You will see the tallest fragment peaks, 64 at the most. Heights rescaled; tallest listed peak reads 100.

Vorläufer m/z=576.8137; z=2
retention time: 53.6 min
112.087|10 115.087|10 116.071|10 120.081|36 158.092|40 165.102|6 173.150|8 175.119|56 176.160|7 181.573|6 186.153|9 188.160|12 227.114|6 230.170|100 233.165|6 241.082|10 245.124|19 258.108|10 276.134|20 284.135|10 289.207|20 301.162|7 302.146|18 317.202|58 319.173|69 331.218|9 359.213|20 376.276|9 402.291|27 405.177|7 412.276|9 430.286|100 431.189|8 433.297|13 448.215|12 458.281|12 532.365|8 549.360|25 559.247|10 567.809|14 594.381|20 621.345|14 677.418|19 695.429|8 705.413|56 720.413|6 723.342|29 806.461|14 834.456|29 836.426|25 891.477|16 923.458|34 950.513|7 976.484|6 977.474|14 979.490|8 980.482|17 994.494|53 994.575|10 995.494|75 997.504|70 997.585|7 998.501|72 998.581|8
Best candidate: (tmt)-SLFQEGSR
Match confidence: 99%
Modifications: a TMT 6/10/11-plex tag on the N-terminus
Formula: C47[13C]4H82N13[15N]O16
Calculated monoisotopic mass: 1151.6138 Da
Bond coverage: 6 of 7
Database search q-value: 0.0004
Protein match: Vesicular inhibitory amino acid transporter (Slc32a1, O35633)
Protein positions: 408-415
Organism: Mus musculus
Labelled peaks:
112.09,R-17 immonium
120.08,F immonium
158.09,y1-17
175.12,y1
230.17,cleaved tag
245.12,y2-17
258.11,internal QE
276.13,internal FQ
289.21,a1
301.16,y3-18
302.15,y3-17
317.20,b1
319.17,y3
402.29,a2
405.18,internal FQE
412.28,b2-18
430.29,b2
431.19,y4-17
448.22,y4
549.36,a3
559.25,y5-17
567.81,parent-18^2
677.42,a4
705.41,b4
723.34,y6
806.46,a5
834.46,b5
836.43,y7
891.48,b6

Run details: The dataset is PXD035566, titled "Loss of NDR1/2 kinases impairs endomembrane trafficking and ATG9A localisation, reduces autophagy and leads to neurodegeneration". Source organism: Mus musculus. Recorded for this sample: strain: C57BL/6J background; material: hippocampus; time: postnatal day 20; extract: total proteome (phospho-enrichment flow-through), high-pH reversed-phase fraction; tmt mix: 5 control and 5 Ndr1/2 double knockout hippocampi; fraction: high-pH fraction 4. Digest: trypsin. Fragmentation by HCD; spectra measured on Orbitrap Eclipse.